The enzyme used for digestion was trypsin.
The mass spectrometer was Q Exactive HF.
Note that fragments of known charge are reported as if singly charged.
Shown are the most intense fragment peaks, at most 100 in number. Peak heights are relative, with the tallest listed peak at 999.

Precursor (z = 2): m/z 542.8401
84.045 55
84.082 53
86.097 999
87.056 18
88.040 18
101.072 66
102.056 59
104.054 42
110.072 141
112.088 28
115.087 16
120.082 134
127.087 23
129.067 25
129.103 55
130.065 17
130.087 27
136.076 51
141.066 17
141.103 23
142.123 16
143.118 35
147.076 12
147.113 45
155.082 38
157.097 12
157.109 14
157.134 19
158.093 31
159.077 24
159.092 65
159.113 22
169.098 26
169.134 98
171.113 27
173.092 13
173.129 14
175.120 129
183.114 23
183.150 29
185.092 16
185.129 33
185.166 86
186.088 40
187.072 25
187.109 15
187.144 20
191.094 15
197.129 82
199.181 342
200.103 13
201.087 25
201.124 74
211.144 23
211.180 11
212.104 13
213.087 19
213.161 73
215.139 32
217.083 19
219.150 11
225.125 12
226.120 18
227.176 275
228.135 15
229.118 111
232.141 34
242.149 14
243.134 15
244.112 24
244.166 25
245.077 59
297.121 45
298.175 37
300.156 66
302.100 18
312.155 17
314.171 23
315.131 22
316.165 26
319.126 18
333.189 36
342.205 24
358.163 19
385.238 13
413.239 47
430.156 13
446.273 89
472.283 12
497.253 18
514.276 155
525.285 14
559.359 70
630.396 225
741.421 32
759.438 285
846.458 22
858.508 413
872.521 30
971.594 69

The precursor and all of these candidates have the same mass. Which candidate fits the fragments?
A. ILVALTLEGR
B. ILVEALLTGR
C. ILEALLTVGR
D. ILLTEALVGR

Selected: B, ILVEALLTGR.

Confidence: 99%
Fragment assignments:
- immonium L/I, 86.097
- y8, 858.508
- a2, 199.181
- y7, 759.438
- b2, 227.176
- y6, 630.396
- y1, 175.120
- int. VE, 229.118
- y4, 446.273
- int. LV-CO, 185.166
- int. LT-H2O, 197.129
- int. VE-CO, 201.124
- int. LV, 213.161
- y5, 559.359
- y9, 971.594
- int. VEA, 300.156
- immonium E, 102.056
- immonium E-H2O, 84.045
- int. LVEA, 413.239
- y3, 333.189
- y2, 232.141
- int. AL, 185.129
- int. LT, 215.139
- y7-H2O, 741.421
- y1-NH3, 158.093
- immonium R-NH3, 112.088
- y3-NH3, 316.165
- int. EA, 201.087
- int. LVE, 342.205
- int. TG, 159.077
- int. EAL, 314.171
- int. LT-CO, 187.144
- int. AL-CO, 157.134
- int. TG-H2O, 141.066
- y1-H2O, 157.109
- int. EA-CO, 173.092